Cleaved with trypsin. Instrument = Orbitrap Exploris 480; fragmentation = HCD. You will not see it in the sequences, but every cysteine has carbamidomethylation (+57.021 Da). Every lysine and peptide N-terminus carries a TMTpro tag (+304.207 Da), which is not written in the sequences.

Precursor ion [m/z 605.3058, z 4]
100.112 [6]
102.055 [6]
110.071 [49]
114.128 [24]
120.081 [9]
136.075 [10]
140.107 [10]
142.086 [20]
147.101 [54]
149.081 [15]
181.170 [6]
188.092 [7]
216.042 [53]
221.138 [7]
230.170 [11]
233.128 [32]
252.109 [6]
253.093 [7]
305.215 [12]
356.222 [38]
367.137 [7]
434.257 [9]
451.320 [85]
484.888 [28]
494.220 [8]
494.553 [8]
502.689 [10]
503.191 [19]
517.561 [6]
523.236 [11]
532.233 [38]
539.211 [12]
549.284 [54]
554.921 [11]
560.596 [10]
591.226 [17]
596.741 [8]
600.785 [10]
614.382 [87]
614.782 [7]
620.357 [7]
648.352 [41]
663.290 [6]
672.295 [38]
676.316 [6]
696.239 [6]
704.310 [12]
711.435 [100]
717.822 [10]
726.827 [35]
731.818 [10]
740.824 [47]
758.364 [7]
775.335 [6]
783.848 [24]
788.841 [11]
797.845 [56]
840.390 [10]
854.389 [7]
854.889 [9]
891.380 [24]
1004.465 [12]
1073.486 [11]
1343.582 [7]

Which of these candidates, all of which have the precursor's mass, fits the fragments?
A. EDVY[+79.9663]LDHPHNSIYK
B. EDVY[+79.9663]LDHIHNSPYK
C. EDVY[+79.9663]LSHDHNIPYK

C, i.e. EDVY[+79.9663]LSHDHNIPYK. A count of matched b and y ions gives 7 for A, 10 for B and 17 for C.

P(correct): 99%
Peak labels: 711.44 [y3], 614.38 [y2], 451.32 [y1], 797.85 [b10^2], 549.28 [b2], 216.04 [imm. Y(ph)], 110.07 [imm. H], 740.82 [b9^2], 648.35 [b3], 672.30 [b8^2], 532.23 [b10^3], 356.22 [y3^2], 891.38 [b4], 1004.47 [b5], 305.22 [cleaved tag], 1073.49 [b6-H2O], 788.84 [b10-H2O^2], 136.08 [imm. Y], 731.82 [b9-H2O^2], 854.89 [b11^2 M+1], 434.26 [b1], 494.55 [b9^3 M+1], 494.22 [b9^3], 614.78 [b7^2], 854.39 [b11^2], 1343.58 [b8], 253.09 [HD internal], 620.36 [a3], 367.14 [DHN internal], 252.11 [HN internal], 663.29 [b8-H2O^2], 102.06 [imm. E]